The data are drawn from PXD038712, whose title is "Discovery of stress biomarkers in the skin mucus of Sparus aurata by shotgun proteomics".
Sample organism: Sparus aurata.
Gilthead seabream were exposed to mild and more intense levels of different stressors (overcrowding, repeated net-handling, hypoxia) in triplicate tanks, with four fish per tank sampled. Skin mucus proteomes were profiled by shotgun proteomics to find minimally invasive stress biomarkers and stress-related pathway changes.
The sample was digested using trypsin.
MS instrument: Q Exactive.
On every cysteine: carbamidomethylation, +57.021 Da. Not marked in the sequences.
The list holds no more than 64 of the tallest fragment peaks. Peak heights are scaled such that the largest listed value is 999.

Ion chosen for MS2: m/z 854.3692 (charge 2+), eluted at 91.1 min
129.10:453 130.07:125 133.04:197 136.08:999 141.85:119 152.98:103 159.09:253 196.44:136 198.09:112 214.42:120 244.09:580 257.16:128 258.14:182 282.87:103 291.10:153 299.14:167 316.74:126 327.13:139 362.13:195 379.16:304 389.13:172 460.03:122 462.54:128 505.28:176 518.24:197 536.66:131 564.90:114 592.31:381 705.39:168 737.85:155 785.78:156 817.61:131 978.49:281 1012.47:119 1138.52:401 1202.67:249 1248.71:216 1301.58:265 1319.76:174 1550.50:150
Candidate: GDAYYCTGDISAWTK
Conf.: 99%
Could also be: none found
PTMs: only the fixed ones | Chemical formula: C75H106N18O26S | Precursor mass error: -0.5 ppm | Intensity explained: 52% | Bond coverage: 7 of 14 | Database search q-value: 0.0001 | Protein match: Poly [ADP-ribose] polymerase (PARP1, A0A671XE96) | Taxon: Sparus aurata | Measured neutral mass: 1706.724 Da | Residues whose order the peaks leave open: G1-A3, T7-D9, A12-K15
Peak annotations: 129.10 [y1-18]; 133.04 [imm. C(cam)]; 136.08 [imm. Y]; 159.09 [imm. W]; 244.09 [b3]; 299.14 [internal-YY-28]; 327.13 [internal-YY]; 505.28 [y4]; 592.31 [y5]; 705.39 [y6]; 978.49 [y9]; 1138.52 [y10]; 1301.58 [y11]